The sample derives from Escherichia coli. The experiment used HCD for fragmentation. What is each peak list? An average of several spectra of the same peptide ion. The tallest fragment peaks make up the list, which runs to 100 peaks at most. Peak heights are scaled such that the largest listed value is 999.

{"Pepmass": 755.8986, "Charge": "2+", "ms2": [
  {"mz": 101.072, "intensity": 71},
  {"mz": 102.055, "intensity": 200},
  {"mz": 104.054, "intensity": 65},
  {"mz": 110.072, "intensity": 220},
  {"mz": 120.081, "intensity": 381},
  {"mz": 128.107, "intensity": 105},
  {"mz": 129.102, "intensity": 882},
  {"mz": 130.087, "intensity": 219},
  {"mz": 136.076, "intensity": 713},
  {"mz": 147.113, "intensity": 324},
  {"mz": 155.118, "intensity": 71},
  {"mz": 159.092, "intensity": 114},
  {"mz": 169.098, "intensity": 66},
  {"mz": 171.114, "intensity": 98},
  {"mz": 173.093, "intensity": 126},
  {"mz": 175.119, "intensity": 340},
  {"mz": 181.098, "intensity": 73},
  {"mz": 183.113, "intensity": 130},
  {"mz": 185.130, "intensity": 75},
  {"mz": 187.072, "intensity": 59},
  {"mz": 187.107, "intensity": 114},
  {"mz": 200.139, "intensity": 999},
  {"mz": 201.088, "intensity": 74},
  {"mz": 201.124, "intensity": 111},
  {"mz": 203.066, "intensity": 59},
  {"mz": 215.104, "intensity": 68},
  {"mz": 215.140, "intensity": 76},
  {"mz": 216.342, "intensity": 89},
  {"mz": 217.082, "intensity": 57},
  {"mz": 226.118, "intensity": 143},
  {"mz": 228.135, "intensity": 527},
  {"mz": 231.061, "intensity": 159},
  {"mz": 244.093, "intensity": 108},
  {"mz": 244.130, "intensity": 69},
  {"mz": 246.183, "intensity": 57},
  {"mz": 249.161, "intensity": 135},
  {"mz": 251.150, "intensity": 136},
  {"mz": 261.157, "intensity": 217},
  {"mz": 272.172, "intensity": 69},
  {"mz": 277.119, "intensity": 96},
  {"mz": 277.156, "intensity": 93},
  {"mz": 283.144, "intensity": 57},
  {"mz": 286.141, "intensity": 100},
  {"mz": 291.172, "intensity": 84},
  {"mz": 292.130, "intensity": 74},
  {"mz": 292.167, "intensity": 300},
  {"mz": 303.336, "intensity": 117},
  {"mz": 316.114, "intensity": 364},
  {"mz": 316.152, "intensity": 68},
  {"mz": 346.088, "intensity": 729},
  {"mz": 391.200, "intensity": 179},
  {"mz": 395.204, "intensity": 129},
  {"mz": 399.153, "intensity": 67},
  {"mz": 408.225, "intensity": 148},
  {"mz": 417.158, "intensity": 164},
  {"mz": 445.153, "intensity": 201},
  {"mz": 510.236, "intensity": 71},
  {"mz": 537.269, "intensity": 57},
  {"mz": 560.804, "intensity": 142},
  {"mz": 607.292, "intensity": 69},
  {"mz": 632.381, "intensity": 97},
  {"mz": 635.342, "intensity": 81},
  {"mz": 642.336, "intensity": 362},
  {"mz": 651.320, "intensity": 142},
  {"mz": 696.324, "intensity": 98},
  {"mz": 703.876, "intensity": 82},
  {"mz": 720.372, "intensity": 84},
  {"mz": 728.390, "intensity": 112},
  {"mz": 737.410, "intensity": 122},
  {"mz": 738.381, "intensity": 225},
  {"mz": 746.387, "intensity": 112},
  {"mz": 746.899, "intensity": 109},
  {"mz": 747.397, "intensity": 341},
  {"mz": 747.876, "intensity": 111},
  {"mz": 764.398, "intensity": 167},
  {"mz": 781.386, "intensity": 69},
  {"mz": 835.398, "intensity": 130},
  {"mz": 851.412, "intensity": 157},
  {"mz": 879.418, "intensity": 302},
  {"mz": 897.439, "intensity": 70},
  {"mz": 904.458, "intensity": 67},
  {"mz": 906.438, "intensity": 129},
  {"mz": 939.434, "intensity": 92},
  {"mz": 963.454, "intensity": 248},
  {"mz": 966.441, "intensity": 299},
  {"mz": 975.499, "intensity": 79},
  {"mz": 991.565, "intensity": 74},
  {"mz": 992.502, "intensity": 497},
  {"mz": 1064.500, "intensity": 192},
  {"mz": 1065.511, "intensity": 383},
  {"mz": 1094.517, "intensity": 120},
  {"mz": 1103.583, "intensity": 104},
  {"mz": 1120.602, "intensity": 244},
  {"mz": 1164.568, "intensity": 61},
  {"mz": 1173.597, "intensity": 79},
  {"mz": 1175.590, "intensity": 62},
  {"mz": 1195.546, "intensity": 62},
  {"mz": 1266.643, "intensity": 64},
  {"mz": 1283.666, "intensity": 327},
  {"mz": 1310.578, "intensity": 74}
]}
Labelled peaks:
y1 +K: 147.113
y2 +N: 261.157
y3 +F: 408.225
y4 +E: 537.269
y5 +N: 651.320
y6 +L: 764.398
y7 +D: 879.418
y8 +L: 992.502
y9 +K: 1120.602
y9^2+: 560.804
y10 +Y: 1283.666
y10^2+: 642.336
b2 +NI: 228.135
b3 +Y: 391.200
b5 +KL: 632.381
b6 +D: 747.397
b9 +LNE: 1103.583
y1-H2O: 129.102
y1-NH3: 130.087
y2-NH3: 244.130
y6-H2O: 746.387
y8-NH3: 975.499
y10-NH3: 1266.643
a2: 200.139
precursor-H2O^2+: 746.899
int(NE): 244.093
int(IY-CO): 249.161
int(EF): 277.119
int(IY): 277.156
int(YK): 292.167
imm. E: 102.055
imm. F: 120.081
imm. Y: 136.076
Putative IDs:
1. NIYKLDLNEFNK 99%
Modified residues: none | Monoisotopic mass: 1509.7827 Da | Intensity explained: 51% | Bond coverage: 10 of 11